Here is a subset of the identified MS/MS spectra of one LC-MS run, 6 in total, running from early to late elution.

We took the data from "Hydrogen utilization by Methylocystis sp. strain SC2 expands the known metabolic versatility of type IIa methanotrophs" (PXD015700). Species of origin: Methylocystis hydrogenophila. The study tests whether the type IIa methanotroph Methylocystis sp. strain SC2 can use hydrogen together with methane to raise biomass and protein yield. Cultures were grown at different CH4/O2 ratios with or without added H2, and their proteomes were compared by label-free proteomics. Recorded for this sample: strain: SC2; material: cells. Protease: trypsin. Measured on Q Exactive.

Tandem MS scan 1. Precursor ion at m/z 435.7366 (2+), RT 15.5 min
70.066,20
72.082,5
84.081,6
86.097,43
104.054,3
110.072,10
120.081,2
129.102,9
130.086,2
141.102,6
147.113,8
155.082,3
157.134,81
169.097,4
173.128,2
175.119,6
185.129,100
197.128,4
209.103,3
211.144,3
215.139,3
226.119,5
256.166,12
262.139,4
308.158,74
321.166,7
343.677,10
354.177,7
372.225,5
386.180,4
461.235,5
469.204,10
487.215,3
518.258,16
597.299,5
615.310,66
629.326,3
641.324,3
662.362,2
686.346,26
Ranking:
- ALAPGAQDK (prob. 99%)
Modifications: none
Observed mass: 869.459 Da
Peak identities:
70.066,20 Imm-P
72.082,5 n/a
84.081,6 Imm-K-NH3
86.097,43 Imm-L/I
104.054,3 n/a
110.072,10 n/a
120.081,2 n/a
129.102,9 y1-H2O+
130.086,2 y1-NH3+
141.102,6 internal AP-CO
147.113,8 y1+
155.082,3 internal PG
157.134,81 a2+
169.097,4 internal AP
173.128,2 n/a
175.119,6 n/a
185.129,100 b2+
197.128,4 n/a
209.103,3 n/a
211.144,3 n/a
215.139,3 n/a
226.119,5 internal APG
256.166,12 b3+
262.139,4 y2+
308.158,74 y6++
321.166,7 n/a
343.677,10 y7++
354.177,7 internal PGAQ
372.225,5 n/a
386.180,4 n/a
461.235,5 y4+
469.204,10 internal PGAQD
487.215,3 n/a
518.258,16 y5+
597.299,5 y6-H2O+
615.310,66 y6+
629.326,3 n/a
641.324,3 n/a
662.362,2 n/a
686.346,26 y7+

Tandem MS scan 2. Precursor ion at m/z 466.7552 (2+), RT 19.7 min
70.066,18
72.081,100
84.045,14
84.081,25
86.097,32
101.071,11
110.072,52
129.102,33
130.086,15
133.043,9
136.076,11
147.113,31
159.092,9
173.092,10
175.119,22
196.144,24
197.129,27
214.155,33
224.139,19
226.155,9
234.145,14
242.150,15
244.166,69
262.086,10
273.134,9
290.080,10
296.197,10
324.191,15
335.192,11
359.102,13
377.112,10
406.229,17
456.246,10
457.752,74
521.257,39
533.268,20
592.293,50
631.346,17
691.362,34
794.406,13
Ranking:
- QLVADATSK (prob. 99%)
Modifications: none
Observed mass: 931.496 Da
Peak identities:
70.066,18 n/a
72.081,100 Imm-V
84.045,14 Imm-Q-NH3
84.081,25 Imm-K-NH3
86.097,32 Imm-L/I
101.071,11 a1+
110.072,52 n/a
129.102,33 y1-H2O+
130.086,15 y1-NH3+
133.043,9 n/a
136.076,11 n/a
147.113,31 y1+
159.092,9 n/a
173.092,10 internal AT
175.119,22 n/a
196.144,24 n/a
197.129,27 n/a
214.155,33 a2+
224.139,19 b2-H2O+
226.155,9 n/a
234.145,14 y2+
242.150,15 b2+
244.166,69 n/a
262.086,10 n/a
273.134,9 n/a
290.080,10 n/a
296.197,10 n/a
324.191,15 b3-NH3+
335.192,11 y3+
359.102,13 n/a
377.112,10 n/a
406.229,17 y4+
456.246,10 n/a
457.752,74 precursor-H2O++
521.257,39 y5+
533.268,20 n/a
592.293,50 y6+
631.346,17 n/a
691.362,34 y7+
794.406,13 n/a

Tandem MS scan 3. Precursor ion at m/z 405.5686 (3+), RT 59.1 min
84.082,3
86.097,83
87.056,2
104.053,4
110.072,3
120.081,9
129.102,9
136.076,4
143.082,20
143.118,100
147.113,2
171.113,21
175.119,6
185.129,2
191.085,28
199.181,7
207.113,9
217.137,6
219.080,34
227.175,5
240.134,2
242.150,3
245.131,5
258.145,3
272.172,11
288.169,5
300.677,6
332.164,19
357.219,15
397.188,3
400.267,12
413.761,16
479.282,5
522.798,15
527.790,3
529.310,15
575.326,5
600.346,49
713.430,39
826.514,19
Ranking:
- GLSMLLAEKPR (prob. 99%)
Modifications: none
Observed mass: 1213.684 Da
Peak identities:
84.082,3 Imm-K-NH3
86.097,83 Imm-L/I
87.056,2 n/a
104.053,4 Imm-M
110.072,3 n/a
120.081,9 n/a
129.102,9 n/a
136.076,4 n/a
143.082,20 n/a
143.118,100 a2+
147.113,2 n/a
171.113,21 b2+
175.119,6 y1+
185.129,2 internal LA
191.085,28 internal SM-CO
199.181,7 internal LL-CO
207.113,9 n/a
217.137,6 internal ML-CO
219.080,34 internal SM
227.175,5 internal LL
240.134,2 b3-H2O+
242.150,3 n/a
245.131,5 internal ML
258.145,3 b3+
272.172,11 y2+
288.169,5 n/a
300.677,6 y5++
332.164,19 internal LSM
357.219,15 y6++
397.188,3 n/a
400.267,12 y3+
413.761,16 y7++
479.282,5 y8++
522.798,15 y9++
527.790,3 n/a
529.310,15 y4+
575.326,5 n/a
600.346,49 y5+
713.430,39 y6+
826.514,19 y7+

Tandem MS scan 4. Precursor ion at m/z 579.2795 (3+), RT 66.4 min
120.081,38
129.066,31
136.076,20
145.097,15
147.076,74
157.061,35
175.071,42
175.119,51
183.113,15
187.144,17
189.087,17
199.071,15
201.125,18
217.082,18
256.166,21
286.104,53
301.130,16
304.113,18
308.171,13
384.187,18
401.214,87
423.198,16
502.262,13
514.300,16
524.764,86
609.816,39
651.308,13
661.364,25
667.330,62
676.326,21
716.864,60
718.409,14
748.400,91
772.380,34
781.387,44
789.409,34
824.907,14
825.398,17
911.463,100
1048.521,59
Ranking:
- SSEVDGIHYSFIPER (prob. 99%)
Modifications: none
Observed mass: 1734.817 Da
Peak identities:
120.081,38 Imm-F
129.066,31 n/a
136.076,20 Imm-Y
145.097,15 n/a
147.076,74 a2+
157.061,35 b2-H2O+
175.071,42 b2+
175.119,51 y1+
183.113,15 n/a
187.144,17 n/a
189.087,17 internal SE-CO
199.071,15 internal SE-H2O
201.125,18 n/a
217.082,18 internal SE
256.166,21 n/a
286.104,53 b3-H2O+
301.130,16 internal HY
304.113,18 b3+
308.171,13 internal GIH
384.187,18 y3-NH3+
401.214,87 y3+
423.198,16 internal DGIH
502.262,13 n/a
514.300,16 y4+
524.764,86 y8++
609.816,39 y10++
651.308,13 n/a
661.364,25 y5+
667.330,62 y11++
676.326,21 n/a
716.864,60 y12++
718.409,14 n/a
748.400,91 y6+
772.380,34 y13-H2O++
781.387,44 y13++
789.409,34 n/a
824.907,14 y14++
825.398,17 n/a
911.463,100 y7+
1048.521,59 y8+

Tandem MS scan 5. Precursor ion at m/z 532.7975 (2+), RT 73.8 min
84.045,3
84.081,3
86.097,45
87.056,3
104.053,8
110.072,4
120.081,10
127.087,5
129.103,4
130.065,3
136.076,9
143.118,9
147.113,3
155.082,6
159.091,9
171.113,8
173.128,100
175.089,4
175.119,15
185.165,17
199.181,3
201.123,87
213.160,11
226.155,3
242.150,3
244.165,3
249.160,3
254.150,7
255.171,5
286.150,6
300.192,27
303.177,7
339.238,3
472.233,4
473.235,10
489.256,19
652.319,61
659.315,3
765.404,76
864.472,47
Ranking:
- SLVLYWQR (prob. 99%)
Modifications: none
Observed mass: 1063.580 Da
Peak identities:
84.045,3 Imm-Q-NH3
84.081,3 n/a
86.097,45 Imm-L/I
87.056,3 n/a
104.053,8 n/a
110.072,4 n/a
120.081,10 n/a
127.087,5 n/a
129.103,4 n/a
130.065,3 n/a
136.076,9 Imm-Y
143.118,9 n/a
147.113,3 n/a
155.082,6 n/a
159.091,9 Imm-W
171.113,8 n/a
173.128,100 a2+
175.089,4 n/a
175.119,15 y1+
185.165,17 internal LV-CO
199.181,3 n/a
201.123,87 b2+
213.160,11 internal LV
226.155,3 n/a
242.150,3 n/a
244.165,3 n/a
249.160,3 n/a
254.150,7 n/a
255.171,5 n/a
286.150,6 y2-NH3+
300.192,27 b3+
303.177,7 y2+
339.238,3 n/a
472.233,4 y3-NH3+
473.235,10 n/a
489.256,19 y3+
652.319,61 y4+
659.315,3 n/a
765.404,76 y5+
864.472,47 y6+

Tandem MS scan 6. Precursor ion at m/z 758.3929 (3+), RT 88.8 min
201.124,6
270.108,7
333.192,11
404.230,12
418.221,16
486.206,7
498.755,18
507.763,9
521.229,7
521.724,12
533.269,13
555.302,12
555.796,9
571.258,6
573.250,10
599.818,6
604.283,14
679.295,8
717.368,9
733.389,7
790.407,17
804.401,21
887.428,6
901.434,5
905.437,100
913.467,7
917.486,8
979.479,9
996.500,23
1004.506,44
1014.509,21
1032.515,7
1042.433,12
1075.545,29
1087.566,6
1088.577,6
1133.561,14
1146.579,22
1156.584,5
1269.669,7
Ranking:
- QKLDEIDATLAAVDGSIEAWK (prob. 99%)
Modifications: none
Observed mass: 2272.157 Da
Peak identities:
201.124,6 internal SI
270.108,7 n/a
333.192,11 y2+
404.230,12 y3+
418.221,16 n/a
486.206,7 n/a
498.755,18 b9-H2O++
507.763,9 b9++
521.229,7 n/a
521.724,12 n/a
533.269,13 y4+
555.302,12 b10-H2O++
555.796,9 n/a
571.258,6 n/a
573.250,10 n/a
599.818,6 b11++
604.283,14 n/a
679.295,8 n/a
717.368,9 n/a
733.389,7 y6+
790.407,17 y7+
804.401,21 n/a
887.428,6 y8-H2O+
901.434,5 n/a
905.437,100 y8+
913.467,7 b8+
917.486,8 n/a
979.479,9 n/a
996.500,23 b9-H2O+
1004.506,44 y9+
1014.509,21 b9+
1032.515,7 n/a
1042.433,12 n/a
1075.545,29 y10+
1087.566,6 n/a
1088.577,6 n/a
1133.561,14 n/a
1146.579,22 y11+
1156.584,5 n/a
1269.669,7 b12+